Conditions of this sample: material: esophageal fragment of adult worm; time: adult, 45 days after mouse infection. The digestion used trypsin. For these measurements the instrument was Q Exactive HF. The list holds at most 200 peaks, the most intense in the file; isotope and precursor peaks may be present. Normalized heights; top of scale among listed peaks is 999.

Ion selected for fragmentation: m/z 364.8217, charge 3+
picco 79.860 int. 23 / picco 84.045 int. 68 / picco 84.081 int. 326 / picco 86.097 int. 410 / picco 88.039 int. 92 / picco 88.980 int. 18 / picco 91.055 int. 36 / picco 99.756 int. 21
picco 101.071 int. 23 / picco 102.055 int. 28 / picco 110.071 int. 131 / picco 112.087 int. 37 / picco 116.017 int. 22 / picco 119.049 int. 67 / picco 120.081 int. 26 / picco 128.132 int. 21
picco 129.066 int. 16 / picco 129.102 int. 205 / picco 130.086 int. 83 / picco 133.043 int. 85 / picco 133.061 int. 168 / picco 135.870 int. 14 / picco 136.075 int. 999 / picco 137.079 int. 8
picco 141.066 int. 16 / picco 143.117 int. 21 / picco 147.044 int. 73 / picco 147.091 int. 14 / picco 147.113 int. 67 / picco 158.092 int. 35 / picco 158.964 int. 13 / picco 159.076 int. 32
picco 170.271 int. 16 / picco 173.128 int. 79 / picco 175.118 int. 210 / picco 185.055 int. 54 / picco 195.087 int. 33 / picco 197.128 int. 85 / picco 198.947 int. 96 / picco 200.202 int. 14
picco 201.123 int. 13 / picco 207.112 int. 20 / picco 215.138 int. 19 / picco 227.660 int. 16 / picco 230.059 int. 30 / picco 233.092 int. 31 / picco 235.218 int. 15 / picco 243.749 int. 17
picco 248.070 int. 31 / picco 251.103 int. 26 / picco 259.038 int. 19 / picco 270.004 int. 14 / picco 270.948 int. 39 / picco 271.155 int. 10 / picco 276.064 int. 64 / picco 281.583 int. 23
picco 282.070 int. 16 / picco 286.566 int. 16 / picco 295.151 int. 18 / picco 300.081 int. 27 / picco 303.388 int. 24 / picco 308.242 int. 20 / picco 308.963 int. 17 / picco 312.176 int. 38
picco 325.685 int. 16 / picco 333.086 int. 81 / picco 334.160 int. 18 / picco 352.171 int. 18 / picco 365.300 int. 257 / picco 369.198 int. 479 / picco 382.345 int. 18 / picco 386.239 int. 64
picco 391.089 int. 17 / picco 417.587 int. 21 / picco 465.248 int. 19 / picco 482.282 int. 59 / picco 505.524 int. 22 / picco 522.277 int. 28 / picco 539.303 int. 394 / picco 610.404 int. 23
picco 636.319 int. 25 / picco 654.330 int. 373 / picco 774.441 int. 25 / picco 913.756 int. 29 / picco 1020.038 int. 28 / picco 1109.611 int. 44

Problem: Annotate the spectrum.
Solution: immonium Y = 136.075, y3 = 369.198, immonium L/I = 86.097, y5 = 539.303, y6 = 654.330, y1 = 175.118, immonium H = 110.071, immonium D = 88.039, immonium C(cam) = 133.043, int. C[+57.0215]DG = 333.086, int. DC[+57.0215] = 276.064, y4 = 482.282, y2 = 312.176, immonium R-NH3 = 112.087, y1-NH3 = 158.092, int. GH = 195.087, int. DC[+57.0215]-CO = 248.070, y5-NH3 = 522.277, a2 = 251.103, y6-H2O = 636.319, y3-NH3 = 352.171, y2-NH3 = 295.151, int. DC[+57.0215]D = 391.089, immonium Y iso1 = 137.079

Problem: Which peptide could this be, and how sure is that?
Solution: YDC[+57.0215]DGLGHR, probability 99%

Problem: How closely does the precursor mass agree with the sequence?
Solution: Calculated m/z: 364.8224; error: -2.0 ppm.